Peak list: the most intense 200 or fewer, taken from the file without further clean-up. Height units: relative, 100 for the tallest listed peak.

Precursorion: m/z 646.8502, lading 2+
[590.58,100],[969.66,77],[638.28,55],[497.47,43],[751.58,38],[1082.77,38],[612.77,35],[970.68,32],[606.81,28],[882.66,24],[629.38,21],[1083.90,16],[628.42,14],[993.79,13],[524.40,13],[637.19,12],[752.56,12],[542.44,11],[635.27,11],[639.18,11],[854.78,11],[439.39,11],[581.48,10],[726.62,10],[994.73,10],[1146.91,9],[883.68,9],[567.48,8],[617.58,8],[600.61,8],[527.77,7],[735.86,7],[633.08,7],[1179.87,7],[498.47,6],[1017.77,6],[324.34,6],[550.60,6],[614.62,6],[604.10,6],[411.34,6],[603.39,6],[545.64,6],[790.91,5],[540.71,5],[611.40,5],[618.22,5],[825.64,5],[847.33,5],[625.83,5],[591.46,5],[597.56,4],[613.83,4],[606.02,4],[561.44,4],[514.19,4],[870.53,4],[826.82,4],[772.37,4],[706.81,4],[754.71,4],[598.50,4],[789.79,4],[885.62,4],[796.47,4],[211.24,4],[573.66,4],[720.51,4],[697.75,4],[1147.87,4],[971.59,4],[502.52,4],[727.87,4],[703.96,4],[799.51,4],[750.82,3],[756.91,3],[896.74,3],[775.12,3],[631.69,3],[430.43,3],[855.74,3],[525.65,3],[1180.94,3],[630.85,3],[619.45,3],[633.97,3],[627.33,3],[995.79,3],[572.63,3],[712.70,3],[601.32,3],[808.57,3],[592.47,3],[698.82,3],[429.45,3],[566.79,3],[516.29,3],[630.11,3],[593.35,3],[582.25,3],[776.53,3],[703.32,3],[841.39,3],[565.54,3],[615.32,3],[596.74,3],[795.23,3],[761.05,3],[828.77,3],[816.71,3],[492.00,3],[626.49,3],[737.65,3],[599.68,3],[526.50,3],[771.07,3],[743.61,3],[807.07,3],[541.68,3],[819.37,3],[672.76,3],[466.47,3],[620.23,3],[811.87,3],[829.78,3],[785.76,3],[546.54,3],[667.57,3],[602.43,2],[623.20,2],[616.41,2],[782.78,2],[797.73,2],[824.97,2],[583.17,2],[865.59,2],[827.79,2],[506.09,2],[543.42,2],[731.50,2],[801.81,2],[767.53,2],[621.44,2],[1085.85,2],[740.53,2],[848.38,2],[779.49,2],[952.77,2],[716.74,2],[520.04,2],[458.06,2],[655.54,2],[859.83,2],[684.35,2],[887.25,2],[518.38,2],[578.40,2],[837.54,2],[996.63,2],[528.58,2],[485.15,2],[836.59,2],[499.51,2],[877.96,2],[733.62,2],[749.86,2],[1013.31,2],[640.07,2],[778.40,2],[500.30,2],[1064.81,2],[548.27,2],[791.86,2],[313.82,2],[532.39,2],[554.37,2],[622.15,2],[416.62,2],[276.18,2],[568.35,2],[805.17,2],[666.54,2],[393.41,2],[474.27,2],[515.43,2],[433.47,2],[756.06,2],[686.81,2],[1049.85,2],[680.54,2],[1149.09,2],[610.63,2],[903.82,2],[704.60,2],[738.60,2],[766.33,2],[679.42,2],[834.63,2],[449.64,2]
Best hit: LPISMIAQYEK
Match confidence: 99%
Error: +1.0 ppm | Share of listed intensity explained: 43% | Species: Selaginella moellendorffii | Precursor neutral mass: 1291.686 Da | Order not shown by the fragments: none
Annotated peaks:
ion	m/z
b2	211.24
b3	324.34
b4	411.34
y3	439.39
b5-H2O	524.40
b5	542.44
b5 isotope	543.42
y4	567.48
y4 isotope	568.35
y10-H2O++	581.48
y10++	590.58
precursor-H2O++	638.28
b6	655.54
b7	726.62
y6	751.58
y6 isotope	752.56
b8	854.78
b8 isotope	855.74
y7	882.66
y7 isotope	883.68
y8	969.66
y8 isotope	970.68
b9	1017.77
y9	1082.77
y9 isotope	1083.90
b10	1146.91
b10 isotope	1147.87

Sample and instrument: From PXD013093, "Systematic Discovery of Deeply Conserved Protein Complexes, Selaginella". Organism of origin: Selaginella moellendorffii. Recorded for this sample: run type: fraction series; material: green tissue; extract: native protein extract, size exclusion chromatography; fraction: SEC fraction 30. Enzyme used for proteolysis: trypsin. Mass spectrometer used: Orbitrap Fusion Lumos. Fragments were measured at unit resolution, so match them within 0.5 m/z.